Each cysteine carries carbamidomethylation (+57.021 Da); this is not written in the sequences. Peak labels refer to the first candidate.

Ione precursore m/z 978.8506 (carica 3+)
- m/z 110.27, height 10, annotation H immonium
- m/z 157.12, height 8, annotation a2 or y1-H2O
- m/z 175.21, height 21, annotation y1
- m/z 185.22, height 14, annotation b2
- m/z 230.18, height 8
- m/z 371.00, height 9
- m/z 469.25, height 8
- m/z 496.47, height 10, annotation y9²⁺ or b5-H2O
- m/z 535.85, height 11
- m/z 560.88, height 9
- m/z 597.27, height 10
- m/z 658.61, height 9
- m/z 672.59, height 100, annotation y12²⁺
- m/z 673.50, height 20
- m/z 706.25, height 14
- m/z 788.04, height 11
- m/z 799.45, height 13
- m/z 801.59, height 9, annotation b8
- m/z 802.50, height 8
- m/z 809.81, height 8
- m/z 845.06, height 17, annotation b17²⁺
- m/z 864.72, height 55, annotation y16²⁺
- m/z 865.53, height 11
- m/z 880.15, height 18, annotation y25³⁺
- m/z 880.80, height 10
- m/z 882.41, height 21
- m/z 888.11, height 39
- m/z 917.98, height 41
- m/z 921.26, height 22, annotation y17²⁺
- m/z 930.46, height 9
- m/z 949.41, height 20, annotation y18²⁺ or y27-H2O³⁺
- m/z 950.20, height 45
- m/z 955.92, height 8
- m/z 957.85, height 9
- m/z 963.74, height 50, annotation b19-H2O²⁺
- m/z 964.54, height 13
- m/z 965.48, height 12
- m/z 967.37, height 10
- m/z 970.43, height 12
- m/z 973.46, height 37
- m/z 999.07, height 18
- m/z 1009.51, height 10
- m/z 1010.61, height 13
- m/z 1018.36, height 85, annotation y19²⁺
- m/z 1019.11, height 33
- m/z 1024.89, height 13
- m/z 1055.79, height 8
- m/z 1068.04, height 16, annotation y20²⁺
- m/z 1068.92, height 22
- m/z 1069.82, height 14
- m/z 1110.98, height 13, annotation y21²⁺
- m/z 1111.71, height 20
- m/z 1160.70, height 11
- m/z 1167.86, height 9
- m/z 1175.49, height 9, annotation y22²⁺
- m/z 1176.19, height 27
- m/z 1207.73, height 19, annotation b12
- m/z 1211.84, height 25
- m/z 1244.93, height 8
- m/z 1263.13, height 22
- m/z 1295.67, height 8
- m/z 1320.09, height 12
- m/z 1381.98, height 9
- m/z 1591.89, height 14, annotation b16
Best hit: ALLSEAESVHGLPATDPVRFGVEGIVDR
How sure: 0.90
Mods: none
Molecular formula: C129H208N36O42
Theoretical neutral mass: 2933.5247 Da
Share of listed intensity explained: 42%
Cleavages seen: 11 of 27
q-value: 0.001
Neutral mass: 2933.530 Da

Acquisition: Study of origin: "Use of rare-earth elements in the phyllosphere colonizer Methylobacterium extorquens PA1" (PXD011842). The sample was sourced from Methylorubrum extorquens PA1. Conditions of this sample: strain: PA1; material: bacterial cells. Enzymatic digestion was performed using trypsin. Acquisition details: instrument Orbitrap Fusion, fragmentation HCD. Fragments were measured at unit resolution, so match them within 0.5 m/z.